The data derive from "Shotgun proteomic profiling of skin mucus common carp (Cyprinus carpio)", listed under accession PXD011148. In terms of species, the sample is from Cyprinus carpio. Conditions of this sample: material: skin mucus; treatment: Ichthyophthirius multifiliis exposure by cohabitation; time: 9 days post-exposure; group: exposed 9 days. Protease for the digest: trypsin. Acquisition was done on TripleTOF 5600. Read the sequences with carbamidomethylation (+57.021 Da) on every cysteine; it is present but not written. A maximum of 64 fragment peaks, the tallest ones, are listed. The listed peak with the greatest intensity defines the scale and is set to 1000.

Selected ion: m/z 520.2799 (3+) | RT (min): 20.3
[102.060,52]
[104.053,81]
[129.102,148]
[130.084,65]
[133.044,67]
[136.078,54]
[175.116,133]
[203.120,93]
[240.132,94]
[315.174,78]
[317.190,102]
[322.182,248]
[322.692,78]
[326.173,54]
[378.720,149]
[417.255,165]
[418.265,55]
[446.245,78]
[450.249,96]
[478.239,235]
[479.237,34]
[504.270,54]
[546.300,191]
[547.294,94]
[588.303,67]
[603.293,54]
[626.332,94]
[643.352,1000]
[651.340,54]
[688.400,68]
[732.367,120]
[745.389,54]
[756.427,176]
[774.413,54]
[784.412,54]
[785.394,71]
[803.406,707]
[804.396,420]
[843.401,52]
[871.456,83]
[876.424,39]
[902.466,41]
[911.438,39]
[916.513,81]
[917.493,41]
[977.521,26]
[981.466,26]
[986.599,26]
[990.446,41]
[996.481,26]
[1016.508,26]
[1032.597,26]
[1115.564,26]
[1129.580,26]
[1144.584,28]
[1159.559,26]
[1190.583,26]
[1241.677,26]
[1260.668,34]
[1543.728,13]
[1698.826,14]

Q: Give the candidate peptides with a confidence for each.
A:
  ASRYPLDLPENKR (confidence 99%)

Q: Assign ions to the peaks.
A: 175.116 y1+, 417.255 y3+, 546.300 y4+, 643.352 y5+, 322.182 y5++, 756.427 y6+, 378.720 y6++, 871.456 y7+, 315.174 b3+, 478.239 b4+, 803.406 b7+, 626.332 y5-NH3+, 785.394 b7-H2O+, 326.173 internal PLD, 136.078 Y immonium

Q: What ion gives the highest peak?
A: The signal at m/z 643.352 corresponds to y5+, namely the last 5 residues (PENKR), charge 1+.